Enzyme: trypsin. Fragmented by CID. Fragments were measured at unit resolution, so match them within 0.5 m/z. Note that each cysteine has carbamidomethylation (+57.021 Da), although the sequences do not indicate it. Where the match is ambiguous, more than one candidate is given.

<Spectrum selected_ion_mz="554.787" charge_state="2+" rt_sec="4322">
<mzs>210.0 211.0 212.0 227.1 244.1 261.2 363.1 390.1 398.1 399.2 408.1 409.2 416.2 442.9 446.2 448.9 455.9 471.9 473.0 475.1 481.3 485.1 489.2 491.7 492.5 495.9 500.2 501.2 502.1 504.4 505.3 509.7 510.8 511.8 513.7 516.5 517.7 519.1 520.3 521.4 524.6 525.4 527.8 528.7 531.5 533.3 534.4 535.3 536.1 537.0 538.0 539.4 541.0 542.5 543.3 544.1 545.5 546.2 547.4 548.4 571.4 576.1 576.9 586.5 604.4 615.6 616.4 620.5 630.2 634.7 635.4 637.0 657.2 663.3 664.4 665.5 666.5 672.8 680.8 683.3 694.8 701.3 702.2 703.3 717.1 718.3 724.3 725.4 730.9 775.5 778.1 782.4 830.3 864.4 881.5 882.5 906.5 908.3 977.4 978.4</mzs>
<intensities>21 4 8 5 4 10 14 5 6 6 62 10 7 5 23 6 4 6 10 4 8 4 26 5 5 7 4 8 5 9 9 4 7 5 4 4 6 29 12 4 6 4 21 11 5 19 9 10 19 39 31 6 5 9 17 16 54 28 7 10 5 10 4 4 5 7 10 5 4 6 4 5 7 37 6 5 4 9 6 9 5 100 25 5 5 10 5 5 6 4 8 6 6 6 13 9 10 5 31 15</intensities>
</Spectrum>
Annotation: 261.2 is b2; 390.1 is b3-H2O; 408.1 is b3; 409.2 is b3 isotope; 446.2 is y4; 533.3 is y5; 534.4 is y5 isotope; 545.5 is precursor-H2O++; 576.1 is b5; 576.9 is b5 isotope; 663.3 is b6; 664.4 is b6 isotope; 683.3 is y7-H2O; 701.3 is y7; 702.2 is y7 isotope; 906.5 is b8; 977.4 is b9
Peptide call: LFFPASDQAL
Probability: 0.50
Lower-ranked matches: IFFPASDQAL (0.50)
Observed mass: 1107.559 Da